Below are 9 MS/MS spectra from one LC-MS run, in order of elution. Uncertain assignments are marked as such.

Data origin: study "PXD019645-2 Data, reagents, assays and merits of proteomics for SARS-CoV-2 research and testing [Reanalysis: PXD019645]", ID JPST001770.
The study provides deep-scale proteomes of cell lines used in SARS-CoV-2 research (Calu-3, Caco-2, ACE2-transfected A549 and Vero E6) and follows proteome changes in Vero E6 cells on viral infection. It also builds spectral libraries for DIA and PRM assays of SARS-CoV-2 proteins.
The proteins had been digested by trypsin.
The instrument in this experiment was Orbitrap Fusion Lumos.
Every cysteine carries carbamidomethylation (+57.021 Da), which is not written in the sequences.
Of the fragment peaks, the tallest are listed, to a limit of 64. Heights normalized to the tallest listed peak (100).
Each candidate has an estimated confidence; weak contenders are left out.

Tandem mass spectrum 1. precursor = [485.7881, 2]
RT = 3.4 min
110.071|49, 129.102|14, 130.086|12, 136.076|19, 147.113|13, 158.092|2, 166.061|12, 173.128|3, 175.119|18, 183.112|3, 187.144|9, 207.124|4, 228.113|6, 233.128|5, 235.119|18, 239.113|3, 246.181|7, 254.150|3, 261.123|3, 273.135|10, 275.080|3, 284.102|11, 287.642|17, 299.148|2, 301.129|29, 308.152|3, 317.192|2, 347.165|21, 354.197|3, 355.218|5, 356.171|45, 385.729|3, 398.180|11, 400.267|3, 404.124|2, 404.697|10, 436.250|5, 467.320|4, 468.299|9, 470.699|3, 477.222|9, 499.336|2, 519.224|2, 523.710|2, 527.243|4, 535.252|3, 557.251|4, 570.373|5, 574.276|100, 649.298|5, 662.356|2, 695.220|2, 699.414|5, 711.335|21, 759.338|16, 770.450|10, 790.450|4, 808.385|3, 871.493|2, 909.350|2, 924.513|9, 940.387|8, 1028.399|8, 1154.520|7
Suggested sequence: VTAEAVKPR
Estimated confidence: 90%
Peak identities:
mz,ion
175.119,y1
770.450,y7
570.373,y5
699.414,b7
436.250,y8++
385.729,y7++
254.150,b3-H2O
173.128,a2
400.267,y3
183.112,b2-H2O
499.336,y4
871.493,y8
158.092,y1-NH3
Another precursor seems to contribute: YPHPCAAR [z=2] - b2 261.123, y3 317.192, b3 398.180, y4 477.222, y5 574.276, y6 711.335, y7 808.385

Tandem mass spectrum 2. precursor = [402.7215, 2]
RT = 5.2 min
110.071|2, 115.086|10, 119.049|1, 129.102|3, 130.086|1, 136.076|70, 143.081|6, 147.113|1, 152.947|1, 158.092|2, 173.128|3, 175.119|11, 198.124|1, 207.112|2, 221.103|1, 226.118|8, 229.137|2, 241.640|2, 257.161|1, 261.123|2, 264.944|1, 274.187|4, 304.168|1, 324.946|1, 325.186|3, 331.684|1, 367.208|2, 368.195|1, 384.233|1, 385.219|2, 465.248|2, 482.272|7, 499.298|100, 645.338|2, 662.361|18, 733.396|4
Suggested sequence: AAYPQVR
Estimated confidence: 98%
Peak identities:
mz,ion
499.298,y4
136.076,immonium Y
662.361,y5
175.119,y1
115.086,a2
226.118,PQ internal
482.272,y4-NH3
143.081,b2
733.396,y6
274.187,y2
325.186,PQV internal
385.219,y3-NH3
645.338,y5-NH3
158.092,y1-NH3
241.640,y4-NH3++
261.123,YP internal
198.124,PQ-CO internal
384.233,y3-H2O
331.684,y5++
257.161,y2-NH3

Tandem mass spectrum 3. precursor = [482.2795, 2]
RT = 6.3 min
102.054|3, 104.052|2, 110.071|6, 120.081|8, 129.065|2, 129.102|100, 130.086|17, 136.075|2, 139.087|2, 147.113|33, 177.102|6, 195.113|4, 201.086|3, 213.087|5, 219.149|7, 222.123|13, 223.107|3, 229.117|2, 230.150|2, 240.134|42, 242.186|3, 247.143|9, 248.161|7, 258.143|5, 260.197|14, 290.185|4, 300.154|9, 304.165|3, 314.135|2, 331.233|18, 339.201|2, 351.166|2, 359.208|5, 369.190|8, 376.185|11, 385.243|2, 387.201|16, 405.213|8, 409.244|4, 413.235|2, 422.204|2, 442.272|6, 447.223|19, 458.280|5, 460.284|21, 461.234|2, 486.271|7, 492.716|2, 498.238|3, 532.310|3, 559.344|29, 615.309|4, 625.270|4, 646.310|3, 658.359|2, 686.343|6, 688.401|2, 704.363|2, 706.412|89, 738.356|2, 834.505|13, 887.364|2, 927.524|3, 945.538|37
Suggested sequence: EKFVEALK
Estimated confidence: 99%
Peak identities:
mz,ion
129.102,y1-H2O
706.412,y6
240.134,b2-H2O
147.113,y1
559.344,y5
447.223,FVEA internal
331.233,y3
130.086,y1-NH3
387.201,b3-H2O
260.197,y2
834.505,y7
376.185,FVE internal
300.154,VEA internal
247.143,FV internal
120.081,immonium F
405.213,b3
219.149,FV-CO internal
486.271,b4-H2O
686.343,b6-H2O
258.143,b2
615.309,b5-H2O
409.244,y7-NH3++
201.086,EA internal
102.054,a1
242.186,y2-H2O
230.150,a2
229.117,VE internal
688.401,y6-H2O
704.363,b6

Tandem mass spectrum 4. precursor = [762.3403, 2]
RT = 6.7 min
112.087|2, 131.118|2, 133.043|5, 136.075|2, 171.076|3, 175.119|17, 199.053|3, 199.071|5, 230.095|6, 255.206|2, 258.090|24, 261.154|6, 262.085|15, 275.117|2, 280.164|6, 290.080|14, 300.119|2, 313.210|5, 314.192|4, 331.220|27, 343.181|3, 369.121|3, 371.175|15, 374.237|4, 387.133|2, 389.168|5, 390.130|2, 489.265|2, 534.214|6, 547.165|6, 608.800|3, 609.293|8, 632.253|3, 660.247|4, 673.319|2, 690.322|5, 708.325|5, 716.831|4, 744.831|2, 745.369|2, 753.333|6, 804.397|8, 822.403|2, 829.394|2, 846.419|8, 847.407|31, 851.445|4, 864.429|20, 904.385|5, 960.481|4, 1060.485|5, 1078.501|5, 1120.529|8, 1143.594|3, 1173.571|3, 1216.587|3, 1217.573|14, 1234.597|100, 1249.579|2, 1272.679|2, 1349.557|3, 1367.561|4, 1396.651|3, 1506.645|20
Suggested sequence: CEPCLPYSADRR
Estimated confidence: 99%
Peak identities:
mz,ion
1234.597,y10
847.407,y7-NH3
331.220,y2
258.090,PC internal
864.429,y7
175.119,y1
262.085,a2
371.175,PCL internal
1217.573,y10-NH3
290.080,b2
609.293,y10-NH3++
846.419,y7-H2O
230.095,PC-CO internal
753.333,precursor-H2O++
547.165,b4
133.043,a1
690.322,PYSADR internal
313.210,y2-H2O
314.192,y2-NH3
660.247,b5
960.481,y8-NH3
632.253,a5
1216.587,y10-H2O
369.121,b3-H2O
608.800,y10-H2O++
1349.557,b11
387.133,b3
112.087,immonium R-NH3
136.075,immonium Y
673.319,y11-H2O++
489.265,y8++

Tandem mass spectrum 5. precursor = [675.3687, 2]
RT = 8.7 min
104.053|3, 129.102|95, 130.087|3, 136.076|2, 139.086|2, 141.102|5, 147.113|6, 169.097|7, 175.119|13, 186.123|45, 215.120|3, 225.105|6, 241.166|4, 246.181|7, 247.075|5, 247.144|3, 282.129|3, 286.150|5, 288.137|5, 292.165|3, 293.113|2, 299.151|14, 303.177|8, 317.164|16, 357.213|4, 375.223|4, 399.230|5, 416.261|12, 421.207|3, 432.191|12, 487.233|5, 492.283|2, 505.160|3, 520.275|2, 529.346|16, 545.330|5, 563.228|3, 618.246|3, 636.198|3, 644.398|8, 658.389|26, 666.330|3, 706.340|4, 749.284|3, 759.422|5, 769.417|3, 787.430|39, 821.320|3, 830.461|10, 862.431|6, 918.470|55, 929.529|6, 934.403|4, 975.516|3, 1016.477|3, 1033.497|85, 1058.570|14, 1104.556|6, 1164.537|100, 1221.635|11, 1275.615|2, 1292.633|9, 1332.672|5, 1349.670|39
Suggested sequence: KYEVADVGIEVK
Estimated confidence: 90%
Peak identities:
mz,ion
129.102,y1-H2O
1058.570,y10
1221.635,y11
830.461,y8
644.398,y6
246.181,y2
862.431,b8
1104.556,b10
929.529,y9
147.113,y1
545.330,y5
759.422,y7
375.223,y3
357.213,y3-H2O
706.340,b6
130.087,y1-NH3
292.165,b2
975.516,b9
421.207,b3
520.275,b4
492.283,a4
136.076,immonium Y

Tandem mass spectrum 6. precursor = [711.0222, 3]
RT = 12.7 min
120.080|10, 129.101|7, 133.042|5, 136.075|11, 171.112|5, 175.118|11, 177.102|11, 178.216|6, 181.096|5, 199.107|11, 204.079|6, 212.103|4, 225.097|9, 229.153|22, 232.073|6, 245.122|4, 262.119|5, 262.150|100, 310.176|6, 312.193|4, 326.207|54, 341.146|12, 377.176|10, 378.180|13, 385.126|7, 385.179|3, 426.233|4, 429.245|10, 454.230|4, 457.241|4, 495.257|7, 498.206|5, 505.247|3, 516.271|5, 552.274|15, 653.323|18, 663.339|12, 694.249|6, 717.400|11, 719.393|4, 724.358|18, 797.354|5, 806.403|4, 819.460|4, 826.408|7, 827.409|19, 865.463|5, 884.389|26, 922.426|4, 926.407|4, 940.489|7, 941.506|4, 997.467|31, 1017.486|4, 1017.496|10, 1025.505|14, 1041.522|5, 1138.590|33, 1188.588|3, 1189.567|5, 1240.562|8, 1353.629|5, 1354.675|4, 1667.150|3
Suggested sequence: DKNFSTLQTVLCATGGGAYK
Estimated confidence: 90%
Peak identities:
mz,ion
997.467,y10
884.389,y9
724.358,y8
653.323,y7
552.274,y6
341.146,b3-NH3
663.339,y13++
136.075,immonium Y
120.080,immonium F
1017.496,b9-H2O
129.101,y1-H2O
495.257,y5
310.176,y2
133.042,immonium C(cam)
806.403,b7
505.247,b4

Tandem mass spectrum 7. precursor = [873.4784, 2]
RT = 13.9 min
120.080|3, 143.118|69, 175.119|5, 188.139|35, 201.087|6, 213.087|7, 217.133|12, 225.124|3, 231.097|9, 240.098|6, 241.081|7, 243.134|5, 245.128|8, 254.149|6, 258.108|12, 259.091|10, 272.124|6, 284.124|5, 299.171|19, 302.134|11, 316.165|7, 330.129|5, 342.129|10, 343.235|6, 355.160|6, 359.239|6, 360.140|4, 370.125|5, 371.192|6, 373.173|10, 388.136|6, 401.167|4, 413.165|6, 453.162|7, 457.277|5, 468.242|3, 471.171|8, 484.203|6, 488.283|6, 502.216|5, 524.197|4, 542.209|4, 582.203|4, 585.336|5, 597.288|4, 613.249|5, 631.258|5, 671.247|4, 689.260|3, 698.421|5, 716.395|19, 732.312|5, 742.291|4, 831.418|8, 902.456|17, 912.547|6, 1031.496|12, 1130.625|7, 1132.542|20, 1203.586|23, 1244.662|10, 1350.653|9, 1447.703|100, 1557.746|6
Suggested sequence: STSLLNSMTIIQNPVK
Estimated confidence: 90%
Peak identities:
mz,ion
258.108,b3-H2O
1244.662,y11
1130.625,y10
343.235,y3
371.192,b4-H2O
912.547,y8
457.277,y4
585.336,y5
698.421,y6

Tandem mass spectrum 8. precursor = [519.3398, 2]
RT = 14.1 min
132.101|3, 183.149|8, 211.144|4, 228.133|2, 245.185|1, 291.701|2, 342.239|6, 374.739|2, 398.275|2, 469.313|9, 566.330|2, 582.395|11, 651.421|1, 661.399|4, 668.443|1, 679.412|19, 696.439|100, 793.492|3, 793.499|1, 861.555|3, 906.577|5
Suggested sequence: KGVLALNPLL
Estimated confidence: 99%
Peak identities:
mz,ion
696.439,b7
679.412,b7-NH3
582.395,b6
469.313,b5
183.149,PL-CO internal
342.239,y3
906.577,b9
211.144,PL internal
132.101,y1
793.492,b8
398.275,b4
228.133,LN internal
291.701,b6++
245.185,y2
668.443,a7

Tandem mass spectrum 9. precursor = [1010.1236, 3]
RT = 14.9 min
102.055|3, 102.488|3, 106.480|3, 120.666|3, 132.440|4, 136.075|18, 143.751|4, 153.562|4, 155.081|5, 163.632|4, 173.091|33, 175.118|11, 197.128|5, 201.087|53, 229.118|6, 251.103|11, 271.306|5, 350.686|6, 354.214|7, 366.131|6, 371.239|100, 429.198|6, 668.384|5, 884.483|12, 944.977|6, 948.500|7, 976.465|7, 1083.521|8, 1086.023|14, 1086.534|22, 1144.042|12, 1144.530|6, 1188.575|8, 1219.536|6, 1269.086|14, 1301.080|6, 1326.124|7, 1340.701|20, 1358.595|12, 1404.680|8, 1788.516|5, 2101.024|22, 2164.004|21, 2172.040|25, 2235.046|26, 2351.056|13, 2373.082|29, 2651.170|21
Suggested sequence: AEIDYSDAPDEFRDPLM(+15.99)DTLMTDPVR
Estimated confidence: 55%
Lower-ranked matches: AEIDYSDAPDEFRDPLMDTLM(+15.99)TDPVR [35%]
Localization is not certain.
Peak identities, assuming the first:
mz,ion
371.239,y3
201.087,b2
173.091,a2
2235.046,y19
2164.004,y18
136.075,immonium Y
175.118,y1
251.103,YS internal
1404.680,y12
976.465,y16++
354.214,y3-NH3
366.131,DYS internal
229.118,ID internal
429.198,b4
197.128,PV internal
102.055,immonium E